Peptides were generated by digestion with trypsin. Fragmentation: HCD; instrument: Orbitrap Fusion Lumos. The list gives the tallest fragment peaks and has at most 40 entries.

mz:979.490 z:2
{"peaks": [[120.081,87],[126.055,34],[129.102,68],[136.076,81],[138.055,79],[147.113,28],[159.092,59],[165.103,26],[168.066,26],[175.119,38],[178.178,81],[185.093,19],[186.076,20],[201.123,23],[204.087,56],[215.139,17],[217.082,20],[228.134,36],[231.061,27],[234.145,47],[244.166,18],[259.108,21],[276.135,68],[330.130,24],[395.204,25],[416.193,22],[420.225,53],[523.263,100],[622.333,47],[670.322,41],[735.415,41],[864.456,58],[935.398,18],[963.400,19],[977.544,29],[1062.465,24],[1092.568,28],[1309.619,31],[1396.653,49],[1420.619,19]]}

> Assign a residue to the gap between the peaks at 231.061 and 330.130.
The residue matching the gap of 99.069 is valine (V), residue mass 99.068.

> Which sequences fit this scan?
#1 DDVQFDKDVLISYWSK	0.99

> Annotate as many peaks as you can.
120.081 = imm(F); 136.076 = imm(Y); 129.102 = y(1)-H2O; 159.092 = imm(W); 864.456 = y(14)++; 420.225 = y(3); 234.145 = y(2); 670.322 = y(5); 977.544 = y(8)-H2O; 1092.568 = y(9)-H2O; 147.113 = y(1); 231.061 = b(2); 330.130 = b(3); 963.400 = b(8)
Further peaks fit a co-eluting peptide: FQLSEGPSKPSPLVVQFTSEGSTLSGC[+57.0215]DIELVGAGYR, 4+, precursor 978.99. Ions: 175.119 = y(1); 276.135 = b(2); 395.204 = y(3); 523.263 = y(5); 622.333 = y(6); 735.415 = y(7); 1309.619 = y(12); 1396.653 = y(13)